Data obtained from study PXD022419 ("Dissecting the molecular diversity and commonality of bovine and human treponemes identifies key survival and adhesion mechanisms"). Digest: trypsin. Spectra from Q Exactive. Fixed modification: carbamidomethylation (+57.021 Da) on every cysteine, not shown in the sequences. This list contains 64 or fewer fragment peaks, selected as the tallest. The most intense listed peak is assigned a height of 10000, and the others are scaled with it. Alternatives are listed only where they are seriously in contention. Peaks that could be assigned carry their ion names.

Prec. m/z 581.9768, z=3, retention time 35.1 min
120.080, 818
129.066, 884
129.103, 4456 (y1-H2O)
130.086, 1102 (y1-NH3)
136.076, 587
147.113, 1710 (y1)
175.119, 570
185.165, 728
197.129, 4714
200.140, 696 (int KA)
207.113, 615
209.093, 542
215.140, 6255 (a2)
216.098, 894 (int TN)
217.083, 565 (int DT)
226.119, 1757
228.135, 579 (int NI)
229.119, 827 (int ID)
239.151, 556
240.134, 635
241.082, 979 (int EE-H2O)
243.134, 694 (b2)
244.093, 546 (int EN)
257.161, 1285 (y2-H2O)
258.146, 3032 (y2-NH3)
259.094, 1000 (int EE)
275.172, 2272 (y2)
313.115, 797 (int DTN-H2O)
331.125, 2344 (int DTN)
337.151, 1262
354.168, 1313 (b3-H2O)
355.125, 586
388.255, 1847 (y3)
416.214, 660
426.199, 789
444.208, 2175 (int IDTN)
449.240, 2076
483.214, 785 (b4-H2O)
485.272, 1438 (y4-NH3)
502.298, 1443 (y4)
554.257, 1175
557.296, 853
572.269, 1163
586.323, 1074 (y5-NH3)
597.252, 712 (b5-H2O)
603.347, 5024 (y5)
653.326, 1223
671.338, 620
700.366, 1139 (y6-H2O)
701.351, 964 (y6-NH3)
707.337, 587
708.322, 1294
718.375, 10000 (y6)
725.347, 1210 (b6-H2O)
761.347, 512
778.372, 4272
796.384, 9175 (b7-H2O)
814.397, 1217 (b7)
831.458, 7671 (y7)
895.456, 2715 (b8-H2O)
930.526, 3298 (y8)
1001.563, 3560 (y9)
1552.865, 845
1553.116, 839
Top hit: ELEENKAVIDTNIQK - confident, 99%
Modified residues: none; Elemental formula: C74H126N20O28; Calculated mass: 1742.9050 Da; Mass error: +2.0 ppm; Intensity explained: 74%; Cleavages seen: 10 of 14; Residues the ladder does not order: E1-L2, E3-K6